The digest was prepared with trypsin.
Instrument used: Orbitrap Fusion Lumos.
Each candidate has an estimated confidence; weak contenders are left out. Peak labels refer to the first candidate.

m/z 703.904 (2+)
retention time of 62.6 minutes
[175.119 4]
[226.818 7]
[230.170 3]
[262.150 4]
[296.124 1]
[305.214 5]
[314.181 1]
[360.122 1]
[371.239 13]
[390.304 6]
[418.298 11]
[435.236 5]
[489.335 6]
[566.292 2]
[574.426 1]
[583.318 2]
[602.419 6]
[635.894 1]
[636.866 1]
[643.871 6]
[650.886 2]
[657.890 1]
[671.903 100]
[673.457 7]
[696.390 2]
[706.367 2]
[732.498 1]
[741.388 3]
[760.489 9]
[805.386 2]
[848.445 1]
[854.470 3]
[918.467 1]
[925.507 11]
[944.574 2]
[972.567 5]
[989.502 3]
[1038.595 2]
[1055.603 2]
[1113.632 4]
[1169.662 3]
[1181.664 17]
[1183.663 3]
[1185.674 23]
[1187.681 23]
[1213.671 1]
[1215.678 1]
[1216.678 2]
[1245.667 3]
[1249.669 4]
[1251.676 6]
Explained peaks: 175.119 y1 +R; 435.236 y3 +M(+15.99)I; 805.386 y7; 918.467 y8 +L; 989.502 y9 +A; 418.298 b1 +(+304.21)-I; 489.335 b2 +A; 602.419 b3 +L; 673.457 b4 +A; 760.489 b5 +S; 972.567 b7 +PD; 371.239 y3-CH4SO; 583.318 y5-CH4SO; 741.388 y7-CH4SO; 854.470 y8-CH4SO; 925.507 y9-CH4SO; 1055.603 b8-CH4SO; 390.304 a1; 574.426 a3; 732.498 a5; 944.574 a7; 671.903 precursor-CH4SO^2; 305.214 whole tag
Possible sequences:
#1 (+304.21)-IALASPDM(+15.99)IR (confidence 99%)
Calculated monoisotopic mass: 1405.7924 Da; Cleavages seen: 7 of 9; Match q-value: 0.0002; Stretches of unproven order: P6-D7, M8-I9